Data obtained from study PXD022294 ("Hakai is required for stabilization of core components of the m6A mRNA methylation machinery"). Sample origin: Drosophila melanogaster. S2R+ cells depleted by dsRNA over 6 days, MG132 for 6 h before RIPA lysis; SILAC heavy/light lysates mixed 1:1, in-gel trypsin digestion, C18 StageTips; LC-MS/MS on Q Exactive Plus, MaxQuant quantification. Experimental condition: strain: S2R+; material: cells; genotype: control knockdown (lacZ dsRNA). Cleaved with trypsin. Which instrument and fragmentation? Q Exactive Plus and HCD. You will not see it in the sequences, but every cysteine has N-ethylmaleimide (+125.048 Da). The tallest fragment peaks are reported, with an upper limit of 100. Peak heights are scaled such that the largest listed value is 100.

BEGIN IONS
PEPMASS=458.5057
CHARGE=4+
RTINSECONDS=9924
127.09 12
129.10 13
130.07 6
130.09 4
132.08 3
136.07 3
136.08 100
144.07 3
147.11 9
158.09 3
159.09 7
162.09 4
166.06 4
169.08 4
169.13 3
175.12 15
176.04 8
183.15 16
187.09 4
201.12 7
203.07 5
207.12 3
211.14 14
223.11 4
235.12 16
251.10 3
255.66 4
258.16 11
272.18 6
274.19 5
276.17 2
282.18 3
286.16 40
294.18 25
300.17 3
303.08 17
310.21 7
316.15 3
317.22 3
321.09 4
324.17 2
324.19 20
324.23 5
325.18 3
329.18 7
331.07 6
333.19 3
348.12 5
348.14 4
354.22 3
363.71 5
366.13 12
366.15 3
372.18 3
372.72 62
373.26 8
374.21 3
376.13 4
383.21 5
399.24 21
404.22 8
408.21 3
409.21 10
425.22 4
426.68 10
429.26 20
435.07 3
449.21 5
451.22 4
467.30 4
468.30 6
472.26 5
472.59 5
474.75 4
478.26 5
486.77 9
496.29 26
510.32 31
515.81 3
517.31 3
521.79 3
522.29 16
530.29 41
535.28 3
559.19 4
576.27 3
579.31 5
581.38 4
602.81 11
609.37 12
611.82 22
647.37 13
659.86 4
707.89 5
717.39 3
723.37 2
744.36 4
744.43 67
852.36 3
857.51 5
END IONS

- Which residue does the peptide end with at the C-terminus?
  Arginine (R)

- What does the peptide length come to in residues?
  The peptide has 15 residues.

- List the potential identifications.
  VWLPLYSDIPHHVVR
Reliability: near certain, 99%

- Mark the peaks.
  136.08 imm. Y | 158.09 y(1)-NH3 | 159.09 imm. W | 175.12 y(1) | 183.15 int LP-CO | 203.07 int SD | 207.12 int PH-CO | 211.14 int LP | 223.11 int YS-CO | 235.12 int PH | 251.10 int YS | 255.66 y(4)++ | 258.16 a(2) | 272.18 int WL-CO | 274.19 y(2) | 286.16 b(2) | 300.17 int WL | 316.15 int SDI | 324.19 y(5)++ | 324.23 int LPL | 348.12 int YSD-H2O | 366.13 int YSD | 372.18 int PHH | 372.72 y(6)++ | 373.26 y(3) | 374.21 int PLY | 399.24 b(3) | 408.21 y(10)+++ | 429.26 y(7)++ | 468.30 a(4) | 478.26 y(12)+++ | 486.77 y(8)++ | 496.29 b(4) | 510.32 y(4) | 530.29 y(9)++ | 576.27 int PLYSD | 581.38 a(5) | 602.81 y(10)-H2O++ | 609.37 b(5) | 611.82 y(10)++ | 647.37 y(5) | 707.89 y(12)-H2O++ | 744.43 y(6) | 857.51 y(7)

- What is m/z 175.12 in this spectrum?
  At m/z 175.12 the ion is y(1), which denotes the last residue (R), charge 1+.